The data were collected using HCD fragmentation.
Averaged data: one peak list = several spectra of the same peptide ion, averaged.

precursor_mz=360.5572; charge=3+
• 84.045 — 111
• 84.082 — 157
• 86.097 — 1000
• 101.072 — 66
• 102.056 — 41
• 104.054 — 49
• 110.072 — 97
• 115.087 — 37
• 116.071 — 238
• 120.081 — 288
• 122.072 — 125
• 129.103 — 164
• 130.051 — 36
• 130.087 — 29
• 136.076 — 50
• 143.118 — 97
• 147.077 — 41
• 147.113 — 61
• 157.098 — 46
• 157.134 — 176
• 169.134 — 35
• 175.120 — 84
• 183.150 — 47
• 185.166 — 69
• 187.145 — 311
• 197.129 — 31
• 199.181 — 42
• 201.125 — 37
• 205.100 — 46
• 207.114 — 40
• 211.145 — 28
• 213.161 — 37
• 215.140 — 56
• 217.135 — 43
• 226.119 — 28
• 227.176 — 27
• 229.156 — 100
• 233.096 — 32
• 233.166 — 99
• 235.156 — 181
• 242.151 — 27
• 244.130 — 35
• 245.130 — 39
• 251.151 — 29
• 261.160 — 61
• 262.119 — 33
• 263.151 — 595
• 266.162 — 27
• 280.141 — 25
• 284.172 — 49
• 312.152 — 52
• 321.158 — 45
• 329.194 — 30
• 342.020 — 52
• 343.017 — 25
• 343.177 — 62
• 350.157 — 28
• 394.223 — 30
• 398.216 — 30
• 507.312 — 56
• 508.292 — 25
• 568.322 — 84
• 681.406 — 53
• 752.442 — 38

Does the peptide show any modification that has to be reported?
No reportable modification.

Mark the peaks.
- 84.082: K-NH3 immonium
- 86.097: L/I immonium
- 110.072: H immonium
- 129.103: y1-H2O
- 130.087: y1-NH3
- 147.113: y1
- 187.145: a2
- 197.129: b2-H2O
- 215.140: b2
- 242.151: internal ALG
- 266.162: y2-H2O
- 284.172: y2
- 398.216: y3
- 568.322: y5
- 681.406: y6
- 752.442: y7

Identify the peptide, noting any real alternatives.
TLLALGINHK (99%)

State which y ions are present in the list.
y1, y2, y3, y5, y6 and y7.

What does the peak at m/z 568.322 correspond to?
m/z 568.322 corresponds to y5, i.e. the last 5 residues (GINHK), charge 1+.